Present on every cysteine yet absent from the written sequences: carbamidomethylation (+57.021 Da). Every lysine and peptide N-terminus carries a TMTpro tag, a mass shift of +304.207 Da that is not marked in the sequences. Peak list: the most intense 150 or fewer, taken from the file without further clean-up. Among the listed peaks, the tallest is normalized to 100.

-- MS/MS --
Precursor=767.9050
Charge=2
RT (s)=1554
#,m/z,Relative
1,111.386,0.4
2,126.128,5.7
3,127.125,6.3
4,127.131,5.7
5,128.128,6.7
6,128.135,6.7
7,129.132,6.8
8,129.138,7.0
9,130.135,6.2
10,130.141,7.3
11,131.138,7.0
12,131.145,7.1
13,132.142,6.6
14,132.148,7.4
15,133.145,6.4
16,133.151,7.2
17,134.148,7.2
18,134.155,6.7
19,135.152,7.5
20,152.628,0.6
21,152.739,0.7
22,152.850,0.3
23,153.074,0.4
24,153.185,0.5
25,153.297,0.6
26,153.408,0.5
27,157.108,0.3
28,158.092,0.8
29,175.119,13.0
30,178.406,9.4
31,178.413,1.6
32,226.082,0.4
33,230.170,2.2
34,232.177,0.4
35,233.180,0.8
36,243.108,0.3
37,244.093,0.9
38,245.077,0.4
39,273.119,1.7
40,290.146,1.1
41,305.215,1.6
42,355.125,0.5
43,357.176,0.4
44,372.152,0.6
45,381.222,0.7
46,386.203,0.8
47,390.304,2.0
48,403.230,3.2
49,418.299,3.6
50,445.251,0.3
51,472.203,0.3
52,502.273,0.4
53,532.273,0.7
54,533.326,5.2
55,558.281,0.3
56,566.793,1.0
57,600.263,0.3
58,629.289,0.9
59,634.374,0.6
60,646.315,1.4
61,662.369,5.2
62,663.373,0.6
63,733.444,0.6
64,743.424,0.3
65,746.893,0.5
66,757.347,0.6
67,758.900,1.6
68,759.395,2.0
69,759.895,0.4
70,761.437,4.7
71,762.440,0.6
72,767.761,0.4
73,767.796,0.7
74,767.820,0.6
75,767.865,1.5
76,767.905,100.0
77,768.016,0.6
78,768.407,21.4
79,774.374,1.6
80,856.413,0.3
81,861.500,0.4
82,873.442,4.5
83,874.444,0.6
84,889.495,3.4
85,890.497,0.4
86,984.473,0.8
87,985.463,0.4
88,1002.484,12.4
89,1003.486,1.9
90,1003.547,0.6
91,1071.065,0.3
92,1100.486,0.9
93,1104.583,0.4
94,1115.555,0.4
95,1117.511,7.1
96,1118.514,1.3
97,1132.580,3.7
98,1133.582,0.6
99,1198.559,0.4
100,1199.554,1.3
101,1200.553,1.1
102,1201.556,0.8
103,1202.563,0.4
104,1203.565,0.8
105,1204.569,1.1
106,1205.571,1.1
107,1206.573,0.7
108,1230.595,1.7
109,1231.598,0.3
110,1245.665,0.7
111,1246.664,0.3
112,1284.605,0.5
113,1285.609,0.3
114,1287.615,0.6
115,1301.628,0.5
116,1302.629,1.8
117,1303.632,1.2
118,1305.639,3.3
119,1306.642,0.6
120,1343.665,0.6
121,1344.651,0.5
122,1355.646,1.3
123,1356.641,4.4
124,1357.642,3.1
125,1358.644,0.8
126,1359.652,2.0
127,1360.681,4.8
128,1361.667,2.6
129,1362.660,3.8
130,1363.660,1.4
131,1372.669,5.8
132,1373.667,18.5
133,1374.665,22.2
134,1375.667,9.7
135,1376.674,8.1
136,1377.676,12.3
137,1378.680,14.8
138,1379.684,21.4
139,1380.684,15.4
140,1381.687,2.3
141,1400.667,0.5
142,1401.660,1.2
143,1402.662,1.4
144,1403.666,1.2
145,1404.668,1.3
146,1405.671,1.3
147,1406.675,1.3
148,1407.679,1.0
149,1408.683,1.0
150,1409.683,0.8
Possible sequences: {"IDEVQNEIDR": "99%"}
Modified residues: only the fixed ones
Chemical formula: C58[13C]7H108N16[15N]2O24
Theoretical neutral mass: 1533.7959 Da
Precursor mass error: -0.3 ppm
Share of listed intensity explained: 62%
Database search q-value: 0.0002
Order taken from the database: none
Fragment matches:
- reporter ion, 126.128
- reporter ion, 127.125
- reporter ion, 127.131
- reporter ion, 128.128
- reporter ion, 128.135
- reporter ion, 129.132
- reporter ion, 129.138
- reporter ion, 130.135
- reporter ion, 130.141
- reporter ion, 131.138
- reporter ion, 131.145
- reporter ion, 132.142
- reporter ion, 132.148
- reporter ion, 133.145
- reporter ion, 133.151
- reporter ion, 134.148
- reporter ion, 134.155
- reporter ion, 135.152
- y1-H2O, 157.108
- y1-NH3, 158.092
- y1, 175.119
- y2-NH3, 273.119
- y2, 290.146
- whole tag, 305.215
- internal EVQ, 357.176
- internal QNE, 372.152
- y3-NH3, 386.203
- a1, 390.304
- y3, 403.230
- b1, 418.299
- internal DEVQ, 472.203
- y4, 532.273
- b2, 533.326
- y5-NH3, 629.289
- a3, 634.374
- y5, 646.315
- b3, 662.369
- b3 M+1, 663.373
- a4, 733.444
- b4-H2O, 743.424
- y6-NH3, 757.347
- precursor-H2O^2, 758.900
- precursor-NH3^2, 759.395
- precursor-NH3^2 M+1, 759.895
- b4, 761.437
- b4 M+1, 762.440
- precursor^2, 767.905
- precursor^2 M+1, 768.407
- y6, 774.374
- y7-NH3, 856.413
- a5, 861.500
- y7, 873.442
- y7 M+1, 874.444
- b5, 889.495
- b5 M+1, 890.497
- y8-H2O, 984.473
- y8-NH3, 985.463
- y8, 1002.484
- y8 M+1, 1003.486
- b6, 1003.547
- y9-NH3, 1100.486
- a7, 1104.583
- b7-NH3, 1115.555
- y9, 1117.511
- y9 M+1, 1118.514
- b7, 1132.580
- b7 M+1, 1133.582
- b8, 1245.665
- b8 M+1, 1246.664
- b9-NH3, 1343.665
- b9, 1360.681

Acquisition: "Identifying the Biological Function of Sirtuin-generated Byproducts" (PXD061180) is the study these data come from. The sample originates from Homo sapiens. The sample: strain: HCT116; material: cell lysate; extract: soluble fraction after 48-58 °C heat gradient; multiplexed treatments: water control, O-acetyl-ADP-ribose, ADP-ribose, nicotinamide, NAD, AMP (1 mM each). For digestion, trypsin was used. MS2 spectra: HCD, acquired on Orbitrap Fusion Lumos.